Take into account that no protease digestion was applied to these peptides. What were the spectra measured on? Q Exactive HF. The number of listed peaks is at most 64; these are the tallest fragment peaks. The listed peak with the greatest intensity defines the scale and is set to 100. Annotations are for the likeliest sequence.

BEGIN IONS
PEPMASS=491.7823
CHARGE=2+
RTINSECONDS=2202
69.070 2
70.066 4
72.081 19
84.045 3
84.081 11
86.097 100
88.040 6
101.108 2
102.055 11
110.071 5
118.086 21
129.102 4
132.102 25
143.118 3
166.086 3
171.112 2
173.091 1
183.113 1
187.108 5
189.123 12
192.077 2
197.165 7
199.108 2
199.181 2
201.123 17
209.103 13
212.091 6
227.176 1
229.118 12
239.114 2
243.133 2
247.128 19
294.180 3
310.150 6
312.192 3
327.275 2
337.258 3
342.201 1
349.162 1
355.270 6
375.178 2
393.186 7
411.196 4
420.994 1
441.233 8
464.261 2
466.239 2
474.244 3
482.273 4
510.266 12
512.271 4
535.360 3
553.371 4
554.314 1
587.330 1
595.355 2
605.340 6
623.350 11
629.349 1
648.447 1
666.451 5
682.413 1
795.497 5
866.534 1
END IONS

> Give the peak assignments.
132.10: y1+ +L, 247.13: y2+ +D, 209.10: b2+ +AH, 310.15: b3+ +T, 411.20: b4+ +T, 510.27: b5+ +V, 623.35: b6+ +I, 229.12: y2-H2O+, 342.20: y3-H2O+, 393.19: b4-H2O+, 605.34: b6-H2O+, 482.27: a5+, 595.36: a6+, 183.11: int TV-H2O, 199.18: int II-CO, 201.12: int TV, 227.18: int II, 239.11: int HT, 72.08: imm V, 86.10: imm L/I, 88.04: imm D, 110.07: imm H

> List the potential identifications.
AHTTVIIDL
Certainty: 0.99

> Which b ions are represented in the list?
b2, b3, b4, b5 and b6.

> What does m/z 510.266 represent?
Ion b5+ is the peak at m/z 510.266: the first 5 residues (AHTTV), charge 1+.

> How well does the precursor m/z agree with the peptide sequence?
The deviation from the calculated m/z of 491.7820 is +0.6 ppm.

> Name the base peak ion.
Identity of m/z 86.097: imm L/I - the immonium ion of leucine or isoleucine.